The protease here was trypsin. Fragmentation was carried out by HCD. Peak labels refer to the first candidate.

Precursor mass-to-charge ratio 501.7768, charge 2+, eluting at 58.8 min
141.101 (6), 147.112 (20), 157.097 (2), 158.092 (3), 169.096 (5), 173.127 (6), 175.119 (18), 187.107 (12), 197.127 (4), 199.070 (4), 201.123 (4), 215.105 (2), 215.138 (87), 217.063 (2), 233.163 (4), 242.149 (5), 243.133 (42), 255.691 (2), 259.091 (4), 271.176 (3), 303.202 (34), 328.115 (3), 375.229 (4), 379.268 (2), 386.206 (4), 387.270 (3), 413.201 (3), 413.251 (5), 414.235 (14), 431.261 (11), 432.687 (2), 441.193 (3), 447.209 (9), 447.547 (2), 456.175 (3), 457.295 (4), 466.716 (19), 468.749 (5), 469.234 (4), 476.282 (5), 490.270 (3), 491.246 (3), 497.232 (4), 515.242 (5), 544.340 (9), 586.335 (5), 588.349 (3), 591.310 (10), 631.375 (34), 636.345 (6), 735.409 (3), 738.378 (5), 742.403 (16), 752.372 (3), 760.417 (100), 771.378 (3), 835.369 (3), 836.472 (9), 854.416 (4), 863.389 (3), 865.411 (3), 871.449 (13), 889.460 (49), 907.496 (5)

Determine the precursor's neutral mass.
Evaluating 2 × (m/z − 1.00728) gives 1001.539 Da.

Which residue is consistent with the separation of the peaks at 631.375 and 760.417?
Between the peaks lies a gap of 129.042, matching glutamate (E), for which the residue mass is 129.043.

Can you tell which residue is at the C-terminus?
The residue is lysine (K).

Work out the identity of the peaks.
- 147.112: y1 +K
- 303.202: y3 +GV
- 431.261: y4 +Q
- 544.340: y5 +L
- 631.375: y6 +S
- 760.417: y7 +E
- 889.460: y8 +E
- 243.133: b2 +LE
- 413.251: y4-H2O
- 414.235: y4-NH3
- 742.403: y7-H2O
- 871.449: y8-H2O
- 441.193: b4-H2O
- 215.138: a2
- 157.097: internal-GV
- 173.127: internal-SL-CO
- 201.123: internal-SL
- 242.149: internal-LQ
- 259.091: internal-EE

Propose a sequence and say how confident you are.
LEESLQGVK - very high, 99%

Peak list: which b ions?
b2.